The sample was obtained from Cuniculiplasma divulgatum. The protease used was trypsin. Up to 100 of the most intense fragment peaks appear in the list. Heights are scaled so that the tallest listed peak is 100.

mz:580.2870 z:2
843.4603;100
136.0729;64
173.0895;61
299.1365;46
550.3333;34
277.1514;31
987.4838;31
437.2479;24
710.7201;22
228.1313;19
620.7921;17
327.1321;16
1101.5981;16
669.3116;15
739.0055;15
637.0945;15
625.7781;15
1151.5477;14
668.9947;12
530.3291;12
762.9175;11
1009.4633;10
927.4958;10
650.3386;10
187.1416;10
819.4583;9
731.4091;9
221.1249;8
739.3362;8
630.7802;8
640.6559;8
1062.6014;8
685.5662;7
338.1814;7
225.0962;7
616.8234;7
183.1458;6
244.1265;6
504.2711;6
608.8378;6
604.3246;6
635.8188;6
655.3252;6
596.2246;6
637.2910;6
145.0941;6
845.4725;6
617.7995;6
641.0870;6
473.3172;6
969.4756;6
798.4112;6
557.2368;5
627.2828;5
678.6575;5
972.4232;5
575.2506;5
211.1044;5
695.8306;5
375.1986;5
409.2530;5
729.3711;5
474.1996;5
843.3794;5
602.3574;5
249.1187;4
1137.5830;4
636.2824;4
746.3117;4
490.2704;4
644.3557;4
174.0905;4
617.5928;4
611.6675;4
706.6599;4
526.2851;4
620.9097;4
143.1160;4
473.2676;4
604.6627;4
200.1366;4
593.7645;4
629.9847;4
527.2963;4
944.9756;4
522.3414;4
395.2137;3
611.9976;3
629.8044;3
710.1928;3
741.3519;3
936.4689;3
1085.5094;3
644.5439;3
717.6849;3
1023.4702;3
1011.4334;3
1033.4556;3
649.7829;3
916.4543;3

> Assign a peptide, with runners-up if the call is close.
YYFTIIDAPG, 95%

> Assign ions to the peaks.
136.07 is Y immonium, 173.09 is y2, 174.09 is y2 isotope, 244.13 is y3, 299.14 is a2, 327.13 is b2, 474.20 is b3, 557.24 is b4-H2O, 575.25 is b4, 916.45 is b7, 969.48 is b8-H2O, 987.48 is b8

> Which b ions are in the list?
b2, b3, b4, b7 and b8.